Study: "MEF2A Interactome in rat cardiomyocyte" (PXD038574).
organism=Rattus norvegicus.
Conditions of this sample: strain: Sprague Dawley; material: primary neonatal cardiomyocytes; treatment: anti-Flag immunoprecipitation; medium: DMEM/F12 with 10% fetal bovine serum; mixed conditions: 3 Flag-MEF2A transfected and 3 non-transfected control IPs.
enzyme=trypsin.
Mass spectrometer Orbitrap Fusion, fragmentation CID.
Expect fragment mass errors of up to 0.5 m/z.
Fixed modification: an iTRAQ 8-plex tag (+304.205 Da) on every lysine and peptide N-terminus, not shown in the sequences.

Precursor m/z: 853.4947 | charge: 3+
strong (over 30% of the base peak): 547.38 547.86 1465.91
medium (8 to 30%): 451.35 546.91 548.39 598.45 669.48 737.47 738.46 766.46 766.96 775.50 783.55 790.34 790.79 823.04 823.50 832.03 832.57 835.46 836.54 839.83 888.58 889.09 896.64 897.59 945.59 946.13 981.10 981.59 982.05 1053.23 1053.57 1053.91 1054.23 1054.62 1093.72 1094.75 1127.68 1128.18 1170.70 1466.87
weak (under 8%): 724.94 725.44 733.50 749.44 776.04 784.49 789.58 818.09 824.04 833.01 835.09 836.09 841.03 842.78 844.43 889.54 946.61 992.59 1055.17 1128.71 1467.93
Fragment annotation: {"y1 +K": 451.35, "y2 +F": 598.45, "y3 +A": 669.48, "y4 +N": 783.55, "y5 +L": 896.64, "y10": 1465.91, "y10 2+": 733.50, "b5": 1093.72, "b5 2+": 547.38, "b9 2+": 775.50, "b10 2+ +I": 832.03, "b11 2+ +L": 888.58, "b12 2+ +N": 945.59, "b13 2+ +A": 981.10, "y6-NH3": 992.59, "b10-H2O 2+": 823.04, "y4-NH3 or b9-H2O 2+": 766.46, "y4 isotope": 784.49, "y5 isotope": 897.59, "b5 isotope": 1094.75, "y10 isotope": 1466.87}
Candidate: LKGADPEETILNAFK
Confidence: 99%
Alternatives: none
Molecular formula: C95[13C]21H192N27[15N]3O33
Calculated mass: 2557.4884 Da
Error: -10.2 ppm
Cleavages seen: 7 of 14
Source protein: Myosin regulatory light chain 2, ventricular/cardiac muscle isoform (Myl2, P08733)
Location: 90-104
Order not fixed by the main ion series: L1-D5, P6-T9